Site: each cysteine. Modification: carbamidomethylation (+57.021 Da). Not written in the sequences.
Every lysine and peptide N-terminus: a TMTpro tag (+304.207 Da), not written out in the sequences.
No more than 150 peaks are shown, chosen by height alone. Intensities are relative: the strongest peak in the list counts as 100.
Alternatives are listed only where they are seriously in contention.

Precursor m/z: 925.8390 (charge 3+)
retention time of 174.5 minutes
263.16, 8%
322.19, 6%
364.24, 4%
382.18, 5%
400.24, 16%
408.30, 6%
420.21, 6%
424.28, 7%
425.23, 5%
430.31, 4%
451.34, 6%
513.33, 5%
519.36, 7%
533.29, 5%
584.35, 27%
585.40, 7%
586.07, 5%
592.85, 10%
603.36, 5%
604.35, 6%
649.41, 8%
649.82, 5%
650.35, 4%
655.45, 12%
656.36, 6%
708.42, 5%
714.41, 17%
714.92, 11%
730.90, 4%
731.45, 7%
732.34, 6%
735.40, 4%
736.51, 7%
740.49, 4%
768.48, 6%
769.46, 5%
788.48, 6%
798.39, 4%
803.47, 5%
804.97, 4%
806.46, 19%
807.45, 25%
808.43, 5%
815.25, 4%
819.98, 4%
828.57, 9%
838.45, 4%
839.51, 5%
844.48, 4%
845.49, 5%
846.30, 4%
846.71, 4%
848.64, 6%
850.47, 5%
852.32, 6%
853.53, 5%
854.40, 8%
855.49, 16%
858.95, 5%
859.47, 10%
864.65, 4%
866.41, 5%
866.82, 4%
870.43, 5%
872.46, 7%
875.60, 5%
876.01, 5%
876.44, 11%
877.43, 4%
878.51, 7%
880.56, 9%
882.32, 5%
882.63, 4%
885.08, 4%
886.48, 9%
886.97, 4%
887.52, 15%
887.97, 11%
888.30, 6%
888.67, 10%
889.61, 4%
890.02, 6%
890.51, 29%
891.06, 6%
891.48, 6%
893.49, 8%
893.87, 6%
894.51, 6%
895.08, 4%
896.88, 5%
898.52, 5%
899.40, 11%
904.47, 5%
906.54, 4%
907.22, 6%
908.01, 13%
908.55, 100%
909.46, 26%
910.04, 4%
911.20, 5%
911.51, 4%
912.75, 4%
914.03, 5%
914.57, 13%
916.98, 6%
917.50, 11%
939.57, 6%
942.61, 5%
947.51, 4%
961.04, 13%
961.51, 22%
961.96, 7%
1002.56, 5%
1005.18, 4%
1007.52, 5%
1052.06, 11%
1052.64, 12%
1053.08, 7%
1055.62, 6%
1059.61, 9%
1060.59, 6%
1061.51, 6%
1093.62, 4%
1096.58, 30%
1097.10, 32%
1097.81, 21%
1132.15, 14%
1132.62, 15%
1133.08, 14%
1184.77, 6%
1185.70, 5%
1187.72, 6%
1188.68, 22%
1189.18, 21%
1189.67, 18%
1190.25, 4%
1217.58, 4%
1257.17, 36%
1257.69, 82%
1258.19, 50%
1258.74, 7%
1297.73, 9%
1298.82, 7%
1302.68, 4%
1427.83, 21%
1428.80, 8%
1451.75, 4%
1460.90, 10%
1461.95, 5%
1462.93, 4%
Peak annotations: 263.16: y2; 400.24: y3; 513.33: y4; 584.35: y5; 655.45: y6; 768.48: y7; 855.49: y8; 1002.56: y9; 1059.61: y10; 1187.72: y11; 917.50: y16++; 420.21: b1; 533.29: b2; 942.61: b6; 1055.62: b7; 1184.77: b8; 1297.73: b9; 1460.90: b10; 859.47: b12++; 887.52: b13++; 961.51: b14++; 1096.58: b17++; 1132.15: b18++; 1188.68: b19++; 1257.69: b20++; 908.55: y16-H2O++; 1052.06: b16-H2O++; 914.57: a6; 649.41: y12-H2O++ or b9++; 585.40: y5 isotope; 656.36: y6 isotope; 1060.59: y10 isotope; 1185.70: b8 isotope; 1298.82: b9 isotope; 1461.95: b10 isotope
Call: DLPAQLLELYQQGFSLAALHPF (confidence 0.99)
Elemental formula: C125[13C]7H200N28[15N]2O35
Theoretical neutral mass: 2774.4968 Da
Error: -0.6 ppm
Matched intensity: 36%
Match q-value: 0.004
Species: Homo sapiens

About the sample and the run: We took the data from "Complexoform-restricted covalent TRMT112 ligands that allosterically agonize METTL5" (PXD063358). The sample analysed here came from Homo sapiens. Experimental condition: strain: Ramos; material: cells; extract: streptavidin enrichment of probe-labelled proteins (protein-directed ABPP); method: TMT multiplex, MS3, Orbitrap; multiplexed conditions: DMSO or competitors FWG-1A, FWG-1B, FWG-2A, FWG-2B (50 µM, 3 h) followed by alkyne probes FWG-3A, FWG-3B, FWG-4A, FWG-4B (10 µM, 1 h); fraction: 01. The sample was digested using trypsin. Note that fragmentation was by CID. MS2 resolution: low (0.5 m/z tolerance).